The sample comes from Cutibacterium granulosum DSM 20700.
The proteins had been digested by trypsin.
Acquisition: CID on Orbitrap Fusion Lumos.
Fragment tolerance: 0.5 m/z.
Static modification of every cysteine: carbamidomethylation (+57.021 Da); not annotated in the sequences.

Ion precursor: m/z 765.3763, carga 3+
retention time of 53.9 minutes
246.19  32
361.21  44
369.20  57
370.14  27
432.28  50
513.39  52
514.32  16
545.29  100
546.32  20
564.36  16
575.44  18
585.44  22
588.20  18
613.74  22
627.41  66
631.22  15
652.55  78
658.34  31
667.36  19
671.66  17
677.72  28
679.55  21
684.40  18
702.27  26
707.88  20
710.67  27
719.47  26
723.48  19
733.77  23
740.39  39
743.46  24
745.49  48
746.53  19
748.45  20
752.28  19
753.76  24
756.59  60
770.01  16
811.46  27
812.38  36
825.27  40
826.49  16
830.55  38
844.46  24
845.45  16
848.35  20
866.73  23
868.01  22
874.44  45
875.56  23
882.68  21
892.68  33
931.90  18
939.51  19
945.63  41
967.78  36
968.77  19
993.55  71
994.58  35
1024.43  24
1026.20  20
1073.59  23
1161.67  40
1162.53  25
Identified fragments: y2 246.19 | y3 361.21 | y4 432.28 | y5 545.29 | y5+i 546.32 | b6-18 or y11^2 588.20 | y6 658.34 | b7 719.47 | y7 745.49 | y7+i 746.53 | b8 848.35 | y8 874.44 | b18^2 931.90 | y9 945.63 | b19^2 967.78 | y10 1073.59
Best candidate: TQSTSTIESANTQAESIIADAR
Chance of being right: 99%
Formula: C92H156N28O40 | Theoretical neutral mass: 2293.1034 Da | Matched intensity: 29% | Protein match: Adhesin (H641_01903, U1GMJ2) | Protein positions: 170-191 | Organism: Cutibacterium granulosum | Order taken from the database: T1-I7, S9-T12, A21-R22